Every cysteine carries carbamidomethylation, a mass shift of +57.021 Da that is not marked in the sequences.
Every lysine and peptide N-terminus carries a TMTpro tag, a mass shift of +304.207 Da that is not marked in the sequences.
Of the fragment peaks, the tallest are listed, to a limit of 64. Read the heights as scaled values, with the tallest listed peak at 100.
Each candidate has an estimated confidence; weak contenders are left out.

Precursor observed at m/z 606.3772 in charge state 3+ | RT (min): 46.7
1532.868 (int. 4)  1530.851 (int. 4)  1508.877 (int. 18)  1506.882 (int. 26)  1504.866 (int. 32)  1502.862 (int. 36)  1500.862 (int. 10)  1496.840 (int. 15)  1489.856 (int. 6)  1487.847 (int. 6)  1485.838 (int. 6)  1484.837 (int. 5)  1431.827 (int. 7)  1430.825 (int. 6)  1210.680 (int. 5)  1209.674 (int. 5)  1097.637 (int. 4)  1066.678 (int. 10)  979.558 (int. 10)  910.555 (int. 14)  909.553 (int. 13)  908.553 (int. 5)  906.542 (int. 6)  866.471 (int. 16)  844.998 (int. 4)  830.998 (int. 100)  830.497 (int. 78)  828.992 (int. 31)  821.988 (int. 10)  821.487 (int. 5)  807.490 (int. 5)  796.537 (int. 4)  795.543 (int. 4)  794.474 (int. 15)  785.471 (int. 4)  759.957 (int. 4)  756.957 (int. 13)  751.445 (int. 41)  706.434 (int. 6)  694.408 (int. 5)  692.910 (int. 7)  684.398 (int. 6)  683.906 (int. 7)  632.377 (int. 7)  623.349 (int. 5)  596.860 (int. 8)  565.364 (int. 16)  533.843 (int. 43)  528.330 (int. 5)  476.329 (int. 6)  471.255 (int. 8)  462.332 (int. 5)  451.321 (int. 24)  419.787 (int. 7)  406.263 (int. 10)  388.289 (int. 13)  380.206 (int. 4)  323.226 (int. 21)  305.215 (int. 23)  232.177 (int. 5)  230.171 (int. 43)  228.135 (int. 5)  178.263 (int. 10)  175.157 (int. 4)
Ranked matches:
#1 TKIDWNK	0.99
PTMs: only the fixed ones | Formula: C65[13C]21H140N14[15N]6O21 | Theoretical neutral mass: 1816.1029 Da | Mass error: +3.8 ppm | Cleavages seen: 6 of 6 | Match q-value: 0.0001 | Precursor neutral mass: 1816.110 Da | Order taken from the database: none
Assignments: 533.843 is b4^2, 751.445 is y3, 451.321 is y1, 305.215 is tag ion, 866.471 is y4, 565.364 is y2, 1066.678 is b4, 979.558 is y5, 406.263 is b1, 683.906 is b6^2, 419.787 is b2^2, 706.434 is y6^2, 476.329 is b3^2

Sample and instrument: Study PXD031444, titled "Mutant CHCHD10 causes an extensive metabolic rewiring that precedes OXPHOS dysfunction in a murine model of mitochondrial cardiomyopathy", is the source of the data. Derived from Mus musculus. Sample details: material: heart. The enzyme used for digestion was trypsin. Spectra from Orbitrap Fusion Lumos, fragmentation method HCD.